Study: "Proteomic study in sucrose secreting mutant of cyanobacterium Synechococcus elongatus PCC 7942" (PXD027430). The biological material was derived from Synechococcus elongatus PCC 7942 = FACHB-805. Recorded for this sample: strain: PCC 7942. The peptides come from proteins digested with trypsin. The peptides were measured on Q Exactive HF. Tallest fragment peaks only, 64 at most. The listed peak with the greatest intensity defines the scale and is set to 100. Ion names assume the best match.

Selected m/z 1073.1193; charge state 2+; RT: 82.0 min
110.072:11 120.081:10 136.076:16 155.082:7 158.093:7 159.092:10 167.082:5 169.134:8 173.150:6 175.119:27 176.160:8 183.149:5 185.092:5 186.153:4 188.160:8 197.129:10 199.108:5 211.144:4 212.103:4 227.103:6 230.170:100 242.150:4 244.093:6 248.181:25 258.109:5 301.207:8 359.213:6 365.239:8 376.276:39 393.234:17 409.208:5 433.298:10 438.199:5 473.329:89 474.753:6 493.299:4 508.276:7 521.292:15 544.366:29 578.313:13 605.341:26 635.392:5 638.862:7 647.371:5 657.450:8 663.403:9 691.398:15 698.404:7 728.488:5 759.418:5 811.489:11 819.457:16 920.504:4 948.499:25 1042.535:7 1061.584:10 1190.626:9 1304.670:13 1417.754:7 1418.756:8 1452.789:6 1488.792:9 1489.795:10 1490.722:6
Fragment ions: {"y_1 +K[TMT6plex]": 376.276, "y_2 +P": 473.329, "y_3 +A": 544.366, "y_4 +I": 657.450, "y_5 +A": 728.488, "b_1 +[TMT6plex]-Y": 393.234, "b_2 +Q": 521.292, "b_3 +G": 578.313, "b_4 +L": 691.398, "b_5 +Q": 819.457, "b_6 +E": 948.499, "b_7 +I": 1061.584, "b_8 +E": 1190.626, "b_9 +N": 1304.670, "b_10 +L": 1417.754, "b_11 +A": 1488.792, "a_1": 365.239, "a_2": 493.299, "a_4": 663.403, "a_6": 920.504, "LQ internal": 242.150, "EN internal": 244.093, "QE internal": 258.109, "imm Y": 136.076, "tag ion": 230.170, "b_10 iso1": 1418.756, "b_11 iso1": 1489.795}
Ranked matches:
  [TMT6plex]-YQGLQEIENLAIAPK[TMT6plex] | high
PTMs: a TMT 6/10/11-plex tag on the N-terminus and a TMT 6/10/11-plex tag on K15
Chemical formula: C92[13C]8H163N21[15N]2O28
Calculated mass: 2144.2247 Da
Share of listed intensity explained: 62%
Cleavages seen: 14 of 14
From protein: NAD-dependent epimerase/dehydratase domain-containing protein (Synpcc7942_1087, Q31PA2)
Taxon: Synechococcus elongatus
Neutral mass: 2144.224 Da
Order taken from the database: none